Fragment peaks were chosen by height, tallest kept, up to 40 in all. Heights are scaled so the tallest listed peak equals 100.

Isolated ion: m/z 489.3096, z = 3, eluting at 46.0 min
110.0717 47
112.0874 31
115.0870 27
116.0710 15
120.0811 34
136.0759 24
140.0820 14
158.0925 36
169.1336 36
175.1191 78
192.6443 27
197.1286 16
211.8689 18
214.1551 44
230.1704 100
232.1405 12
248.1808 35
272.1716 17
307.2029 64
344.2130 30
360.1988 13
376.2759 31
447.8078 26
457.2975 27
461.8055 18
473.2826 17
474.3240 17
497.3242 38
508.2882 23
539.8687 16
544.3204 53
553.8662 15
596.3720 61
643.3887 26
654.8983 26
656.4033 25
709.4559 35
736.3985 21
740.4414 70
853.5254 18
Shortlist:
1. (+229.16)-NLRLPVALQGR 0.99
Formula: C62[13C]4H117N20[15N]O16
Theoretical neutral mass: 1464.9092 Da
Mass error: -1.5 ppm
Explained intensity: 62%
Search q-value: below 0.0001
Source protein: Probable anion transporting ATPase (Synpcc7942_2085, Q31LF4)
Neutral mass: 1464.907 Da
Ions assigned: imm(R-NH3) = 112.0874, y1-NH3 = 158.0925, int. PV-CO = 169.1336, y1 = 175.1191, int. PV = 197.1286, intact tag = 230.1704, y2 = 232.1405, b3(2+) = 307.2029, b1 = 344.2130, y3 = 360.1988, b2 = 457.2975, b6(2+) = 461.8055, y4 = 473.2826, b7(2+) = 497.3242, y5 = 544.3204, b8(2+) = 553.8662, b3-NH3 = 596.3720, y6 = 643.3887, b4-NH3 = 709.4559, y7 = 740.4414, y8 = 853.5254

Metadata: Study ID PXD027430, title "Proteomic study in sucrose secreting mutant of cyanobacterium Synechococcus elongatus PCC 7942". Organism of origin: Synechococcus elongatus PCC 7942 = FACHB-805. Digest: trypsin. The data come from Q Exactive HF.